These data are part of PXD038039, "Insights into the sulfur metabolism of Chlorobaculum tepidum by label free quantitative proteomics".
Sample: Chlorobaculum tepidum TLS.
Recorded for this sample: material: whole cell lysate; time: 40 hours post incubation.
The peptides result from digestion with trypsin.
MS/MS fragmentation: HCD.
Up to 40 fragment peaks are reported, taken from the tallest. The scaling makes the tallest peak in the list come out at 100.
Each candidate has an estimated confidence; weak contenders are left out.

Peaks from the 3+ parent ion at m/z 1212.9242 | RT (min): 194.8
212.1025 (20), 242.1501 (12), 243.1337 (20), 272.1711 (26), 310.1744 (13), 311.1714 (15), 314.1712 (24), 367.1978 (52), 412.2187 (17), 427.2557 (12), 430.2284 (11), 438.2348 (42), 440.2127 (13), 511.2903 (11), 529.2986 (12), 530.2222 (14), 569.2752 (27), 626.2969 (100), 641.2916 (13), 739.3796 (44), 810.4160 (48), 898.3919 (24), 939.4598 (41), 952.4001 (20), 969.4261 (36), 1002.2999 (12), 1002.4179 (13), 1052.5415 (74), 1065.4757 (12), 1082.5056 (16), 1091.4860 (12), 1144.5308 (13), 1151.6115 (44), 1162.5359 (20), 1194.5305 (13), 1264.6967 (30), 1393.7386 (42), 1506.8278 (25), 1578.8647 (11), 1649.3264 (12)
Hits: {"GLSTAVGDEGGFAPNVESNEQAIELVIEAIGMAGYK": "90%"}
Modified residues: none; Backbone bonds with an ion: 16 of 35; Taxon: Chlorobaculum tepidum
Identified fragments: internal PN (212.1025); internal AIG (242.1501); internal IE (243.1337); y(2) (310.1744); internal PNV (311.1714); internal AIE (314.1712); y(3) (367.1978); b(5)-H2O (412.2187); internal AIEL (427.2557); b(5) (430.2284); y(4) (438.2348); internal PNVE (440.2127); b(6)-H2O (511.2903); b(6) (529.2986); y(5) (569.2752); y(6) (626.2969); internal PNVESN (641.2916); y(7) (739.3796); y(8) (810.4160); y(9) (939.4598); y(10) (1052.5415); b(13)-H2O (1144.5308); y(11) (1151.6115); b(13) (1162.5359); y(12) (1264.6967); y(13) (1393.7386); y(14) (1506.8278)